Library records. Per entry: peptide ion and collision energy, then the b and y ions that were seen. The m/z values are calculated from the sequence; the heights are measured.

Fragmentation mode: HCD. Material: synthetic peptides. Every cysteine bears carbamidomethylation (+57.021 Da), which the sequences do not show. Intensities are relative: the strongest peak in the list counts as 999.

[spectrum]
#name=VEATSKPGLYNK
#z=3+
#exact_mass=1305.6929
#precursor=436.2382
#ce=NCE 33
#mz	norm. int.	Annotation
147.113	695	y1+
229.118	334	b2+
261.156	212	y2+
346.192	81	y6++
410.240	50	y7++
424.219	157	y3+
453.756	63	y8++
504.280	135	y9++
537.303	54	y4+
539.798	125	y10++
594.325	131	y5+
691.377	999	y6+
819.472	103	y7+
906.504	159	y8+

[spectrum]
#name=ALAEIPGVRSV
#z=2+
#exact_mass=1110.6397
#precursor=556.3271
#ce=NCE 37
#mz	norm. int.	Annotation
118.086	3	y1+
185.128	319	b2+
205.118	5	y2+
256.166	185	b3+
307.685	63	y6++
361.219	24	y3+
364.227	3	y7++
385.208	119	b4+
454.272	3	b9++
460.288	13	y4+
517.309	51	y5+
614.362	999	y6+
727.446	154	y7+
856.489	98	y8+
927.526	182	y9+
1040.610	3	y10+

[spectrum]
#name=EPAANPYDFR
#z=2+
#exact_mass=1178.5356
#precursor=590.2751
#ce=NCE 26
#mz	norm. int.	Annotation
175.119	25	y1+
227.103	5	b2+
298.140	13	b3+
322.187	220	y2+
349.169	53	y5++
369.177	17	b4+
406.190	72	y6++
437.214	117	y3+
441.709	4	y7++
483.220	33	b5+
525.754	65	y9++
600.278	44	y4+
697.330	999	y5+
811.373	314	y6+
858.363	20	b8+
882.410	80	y7+
953.448	99	y8+

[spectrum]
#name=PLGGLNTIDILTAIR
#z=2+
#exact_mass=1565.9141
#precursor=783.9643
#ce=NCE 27
#mz	norm. int.	Annotation
175.119	184	y1+
211.144	498	b2+
268.166	325	b3+
288.203	99	y2+
325.187	356	b4+
359.240	174	y3+
438.271	517	b5+
460.288	287	y4+
552.314	243	b6+
573.372	291	y5+
653.362	135	b7+
678.896	86	y13++
686.456	289	y6+
735.438	223	y14++
766.446	267	b8+
801.483	785	y7+
881.473	180	b9+
914.567	468	y8+
994.557	111	b10+
1015.615	472	y9+
1107.641	73	b11+
1129.658	801	y10+
1242.742	143	y11+
1299.763	191	y12+
1356.785	999	y13+
1469.869	83	y14+

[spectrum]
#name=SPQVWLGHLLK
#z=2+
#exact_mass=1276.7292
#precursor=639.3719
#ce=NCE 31
#mz	norm. int.	Annotation
147.113	155	y1+
185.092	218	b2+
260.197	148	y2+
313.151	283	b3+
373.281	98	y3+
412.219	311	b4+
433.766	26	y7++
453.235	96	b8++
509.777	52	b9++
510.340	90	y4+
547.329	51	y9++
566.319	19	b10++
567.361	428	y5+
595.856	398	y10++
598.298	83	b5+
680.445	357	y6+
711.382	64	b6+
768.404	36	b7+
866.525	999	y7+
905.463	68	b8+
965.593	507	y8+
1018.547	99	b9+
1093.652	221	y9+
1131.631	70	b10+

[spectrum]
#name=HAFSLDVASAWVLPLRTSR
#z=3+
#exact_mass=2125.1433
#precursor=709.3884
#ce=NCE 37
#mz	norm. int.	Annotation
175.119	222	y1+
209.103	999	b2+
262.151	38	y2+
356.172	74	b3+
363.199	37	y3+
421.764	54	y7++
443.204	52	b4+
556.288	45	b5+
564.338	61	y9++
599.856	33	y10++
643.372	88	y11++
671.315	98	b6+
678.891	161	y12++
728.425	701	y13++
729.437	145	y6+
770.383	54	b7+
785.939	250	y14++
842.481	187	y15++
885.997	374	y16++
941.589	71	y8+
959.531	815	y17++
995.049	521	y18++
999.489	40	b10+
1127.668	48	y9+
1356.775	34	y12+

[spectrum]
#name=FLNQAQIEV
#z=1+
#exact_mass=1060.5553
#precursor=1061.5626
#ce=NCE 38
#mz	norm. int.	Annotation
118.086	29	y1+
261.160	999	b2+
375.203	531	b3+
503.261	283	b4+
574.298	349	b5+
702.357	39	b6+

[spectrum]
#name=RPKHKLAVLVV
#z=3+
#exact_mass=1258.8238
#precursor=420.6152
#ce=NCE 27
#mz	norm. int.	Annotation
118.086	246	y1+
217.155	74	y2+
254.161	19	b2+
260.161	1	b4++
380.751	15	b6++
382.256	24	b3+
416.269	40	b7++
465.803	267	b8++
500.344	12	y5+
519.315	20	b4+
522.345	999	b9++
571.880	380	b10++
647.410	9	b5+
760.494	12	b6+
831.531	11	b7+
930.600	18	b8+
1043.684	3	b9+